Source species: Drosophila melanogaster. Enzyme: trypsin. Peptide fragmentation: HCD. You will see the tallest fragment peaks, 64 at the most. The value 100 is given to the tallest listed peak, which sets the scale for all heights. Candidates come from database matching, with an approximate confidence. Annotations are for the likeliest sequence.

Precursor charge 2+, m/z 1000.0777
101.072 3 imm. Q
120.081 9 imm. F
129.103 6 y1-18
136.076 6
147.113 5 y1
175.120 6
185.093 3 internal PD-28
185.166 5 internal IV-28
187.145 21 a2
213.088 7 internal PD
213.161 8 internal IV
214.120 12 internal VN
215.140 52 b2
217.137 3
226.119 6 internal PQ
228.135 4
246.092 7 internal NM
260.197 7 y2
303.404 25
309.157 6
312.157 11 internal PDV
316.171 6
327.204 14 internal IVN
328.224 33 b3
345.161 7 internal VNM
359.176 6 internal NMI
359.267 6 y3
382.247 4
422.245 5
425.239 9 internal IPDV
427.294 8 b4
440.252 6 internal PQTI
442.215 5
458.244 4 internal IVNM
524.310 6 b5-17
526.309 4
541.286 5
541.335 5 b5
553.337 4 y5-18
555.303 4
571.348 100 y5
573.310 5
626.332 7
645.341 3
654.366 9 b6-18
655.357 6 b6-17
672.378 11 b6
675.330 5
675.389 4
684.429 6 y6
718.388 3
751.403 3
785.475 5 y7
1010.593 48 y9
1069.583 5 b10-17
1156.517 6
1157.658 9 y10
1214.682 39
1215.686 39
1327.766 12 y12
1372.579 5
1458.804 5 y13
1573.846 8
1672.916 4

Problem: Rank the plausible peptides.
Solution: TIIVNMIGFPQTIPDVLK
Confidence: high, 99%

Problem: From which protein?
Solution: Ribosome-recycling factor, mitochondrial (mRRF1, Q8T0M6), residues 135 to 152.

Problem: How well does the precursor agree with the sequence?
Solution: Using the theoretical m/z of 1000.0685, one obtains an error of +9.2 ppm.

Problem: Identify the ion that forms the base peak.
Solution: Assignment for m/z 571.348: y5, i.e. the last 5 residues (PDVLK), charge 1+.

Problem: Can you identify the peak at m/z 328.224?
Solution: m/z 328.224 = b3; the first 3 residues (TII), charge 1+.